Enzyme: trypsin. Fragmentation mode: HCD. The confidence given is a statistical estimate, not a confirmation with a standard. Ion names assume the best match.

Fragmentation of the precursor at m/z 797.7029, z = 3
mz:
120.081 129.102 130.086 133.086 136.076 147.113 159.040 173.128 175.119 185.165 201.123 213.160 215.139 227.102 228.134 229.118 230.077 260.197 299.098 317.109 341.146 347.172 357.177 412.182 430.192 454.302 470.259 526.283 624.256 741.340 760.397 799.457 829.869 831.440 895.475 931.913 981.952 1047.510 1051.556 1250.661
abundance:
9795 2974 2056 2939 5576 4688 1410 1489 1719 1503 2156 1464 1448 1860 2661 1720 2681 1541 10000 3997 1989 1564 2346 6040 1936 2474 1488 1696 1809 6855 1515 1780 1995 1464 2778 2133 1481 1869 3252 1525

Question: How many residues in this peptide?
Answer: Peptide length = 21 residues.

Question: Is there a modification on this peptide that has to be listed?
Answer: Yes. Modification list: carbamylation on the N-terminus.

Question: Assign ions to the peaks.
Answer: immonium F = 120.081; y1-H2O = 129.102; y1-NH3 = 130.086; y1 = 147.113; b1 = 159.040; int(SI-CO) = 173.128; int(IV-CO) = 185.165; int(SI) = 201.123; int(IV) = 213.160; b2 = 230.077; y2 = 260.197; b3-H2O = 299.098; b3 = 317.109; b4-H2O = 412.182; b4 = 430.192; y6 = 760.397; y14++ = 829.869; y7 = 831.440; y16++ = 931.913; y9 = 1047.510

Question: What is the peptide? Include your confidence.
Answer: (+43.01)-DASIVGFFDDSFSEAHSEFLK (90%)

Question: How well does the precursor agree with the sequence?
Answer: Calculated m/z: 797.6974; error: +6.9 ppm.

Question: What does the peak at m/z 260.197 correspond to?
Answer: Peak m/z 260.197 -> y2: the last 2 residues (LK), charge 1+.

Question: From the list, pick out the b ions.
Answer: b1, b2, b3 and b4.

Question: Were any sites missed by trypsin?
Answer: None present.